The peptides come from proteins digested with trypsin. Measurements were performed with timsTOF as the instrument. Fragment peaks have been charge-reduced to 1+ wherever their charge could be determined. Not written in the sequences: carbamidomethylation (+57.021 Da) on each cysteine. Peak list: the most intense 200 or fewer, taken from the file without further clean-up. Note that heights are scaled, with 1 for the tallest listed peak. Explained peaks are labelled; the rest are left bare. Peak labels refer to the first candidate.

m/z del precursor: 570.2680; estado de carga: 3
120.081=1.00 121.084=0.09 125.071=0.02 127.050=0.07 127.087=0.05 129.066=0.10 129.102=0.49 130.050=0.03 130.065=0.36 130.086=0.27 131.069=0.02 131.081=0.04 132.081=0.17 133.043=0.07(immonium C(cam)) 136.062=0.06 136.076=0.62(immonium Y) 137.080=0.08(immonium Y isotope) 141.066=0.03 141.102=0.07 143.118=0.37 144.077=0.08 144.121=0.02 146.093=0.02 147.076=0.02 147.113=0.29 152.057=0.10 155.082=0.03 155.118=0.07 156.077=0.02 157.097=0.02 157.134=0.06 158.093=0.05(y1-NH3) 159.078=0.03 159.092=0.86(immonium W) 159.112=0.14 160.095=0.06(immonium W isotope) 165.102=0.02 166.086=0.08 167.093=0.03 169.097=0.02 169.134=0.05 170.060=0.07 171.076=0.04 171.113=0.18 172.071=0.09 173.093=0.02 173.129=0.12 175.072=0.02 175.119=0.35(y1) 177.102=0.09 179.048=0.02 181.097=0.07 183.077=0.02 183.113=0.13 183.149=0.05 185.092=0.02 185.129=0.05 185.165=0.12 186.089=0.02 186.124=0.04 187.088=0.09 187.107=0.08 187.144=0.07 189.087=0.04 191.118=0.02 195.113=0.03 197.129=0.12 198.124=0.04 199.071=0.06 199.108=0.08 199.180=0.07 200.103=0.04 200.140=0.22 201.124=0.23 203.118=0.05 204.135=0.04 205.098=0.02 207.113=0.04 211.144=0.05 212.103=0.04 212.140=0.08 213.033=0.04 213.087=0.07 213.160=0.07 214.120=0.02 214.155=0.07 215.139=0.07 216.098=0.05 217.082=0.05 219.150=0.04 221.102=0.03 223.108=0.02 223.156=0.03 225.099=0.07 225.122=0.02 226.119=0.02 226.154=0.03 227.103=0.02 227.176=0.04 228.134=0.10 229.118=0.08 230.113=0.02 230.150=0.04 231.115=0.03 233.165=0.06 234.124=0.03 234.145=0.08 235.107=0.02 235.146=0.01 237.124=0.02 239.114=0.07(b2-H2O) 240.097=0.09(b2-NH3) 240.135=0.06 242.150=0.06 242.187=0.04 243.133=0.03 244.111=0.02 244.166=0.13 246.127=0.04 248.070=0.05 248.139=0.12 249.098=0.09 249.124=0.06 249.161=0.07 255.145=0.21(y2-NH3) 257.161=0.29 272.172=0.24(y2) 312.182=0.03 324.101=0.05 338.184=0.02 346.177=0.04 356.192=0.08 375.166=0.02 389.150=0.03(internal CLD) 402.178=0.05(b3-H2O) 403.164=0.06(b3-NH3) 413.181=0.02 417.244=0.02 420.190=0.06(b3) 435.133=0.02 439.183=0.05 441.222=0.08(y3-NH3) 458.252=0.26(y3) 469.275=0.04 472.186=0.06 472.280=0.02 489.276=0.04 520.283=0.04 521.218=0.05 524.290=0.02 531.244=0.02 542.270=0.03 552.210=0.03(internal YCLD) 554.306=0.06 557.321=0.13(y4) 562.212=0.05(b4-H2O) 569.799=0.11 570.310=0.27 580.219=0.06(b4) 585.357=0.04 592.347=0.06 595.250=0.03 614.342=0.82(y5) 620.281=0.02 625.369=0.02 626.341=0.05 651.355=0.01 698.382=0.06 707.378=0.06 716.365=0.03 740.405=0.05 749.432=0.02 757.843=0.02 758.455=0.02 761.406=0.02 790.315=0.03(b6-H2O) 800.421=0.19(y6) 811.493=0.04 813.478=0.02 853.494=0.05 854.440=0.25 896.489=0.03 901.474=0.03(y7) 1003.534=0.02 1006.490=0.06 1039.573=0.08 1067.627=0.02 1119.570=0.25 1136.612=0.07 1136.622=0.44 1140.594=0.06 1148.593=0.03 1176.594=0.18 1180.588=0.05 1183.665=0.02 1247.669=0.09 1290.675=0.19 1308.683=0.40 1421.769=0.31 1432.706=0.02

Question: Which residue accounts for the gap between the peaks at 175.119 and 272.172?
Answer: Between the peaks lies a gap of 97.053, matching proline (P), for which the residue mass is 97.053.

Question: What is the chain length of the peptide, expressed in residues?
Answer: Peptide length = 13 residues.

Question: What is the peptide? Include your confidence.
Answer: {"QQYCLDTWGVWPR": "99%"}

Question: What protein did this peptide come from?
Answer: Dipeptidyl peptidase 2 (Dpp7, Q9ET22), residues 389 to 401.